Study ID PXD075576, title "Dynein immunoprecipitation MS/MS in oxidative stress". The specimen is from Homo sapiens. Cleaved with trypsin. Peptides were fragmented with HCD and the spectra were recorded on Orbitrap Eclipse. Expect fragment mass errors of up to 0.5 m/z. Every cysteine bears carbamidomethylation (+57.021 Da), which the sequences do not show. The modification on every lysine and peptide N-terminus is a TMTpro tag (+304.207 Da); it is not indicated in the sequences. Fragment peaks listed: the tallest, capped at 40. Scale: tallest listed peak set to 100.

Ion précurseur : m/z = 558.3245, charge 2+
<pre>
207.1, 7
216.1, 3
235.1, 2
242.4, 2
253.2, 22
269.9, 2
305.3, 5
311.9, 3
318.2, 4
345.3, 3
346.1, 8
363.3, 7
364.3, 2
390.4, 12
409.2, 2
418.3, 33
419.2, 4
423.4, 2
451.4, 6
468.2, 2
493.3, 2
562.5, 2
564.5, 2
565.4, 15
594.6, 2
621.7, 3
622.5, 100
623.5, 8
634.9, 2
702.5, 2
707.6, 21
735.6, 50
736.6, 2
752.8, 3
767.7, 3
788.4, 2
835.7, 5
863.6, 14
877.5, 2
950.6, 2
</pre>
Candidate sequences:
1. IFGIQSF (prob. 0.99)
Chemical formula: C48[13C]7H83N9[15N]2O13; Calculated monoisotopic mass: 1114.6347 Da; Precursor mass error: -0.3 ppm; Share of listed intensity explained: 80%; Bond coverage: 6 of 6; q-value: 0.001; Source protein: GrpE protein homolog 2, mitochondrial (GRPEL2, Q8TAA5); Peptide ends: one end was not made by the enzyme
Explained peaks: b3 at 622.5; b4 at 735.6; b1 at 418.3; y2 at 253.2; a4 at 707.6; b2 at 565.4; b5 at 863.6; a1 at 390.4; b3 isotope at 623.5; y3-H2O at 363.3; a5 at 835.7; b1 isotope at 419.2; b4 isotope at 736.6; a3 at 594.6; b6 at 950.6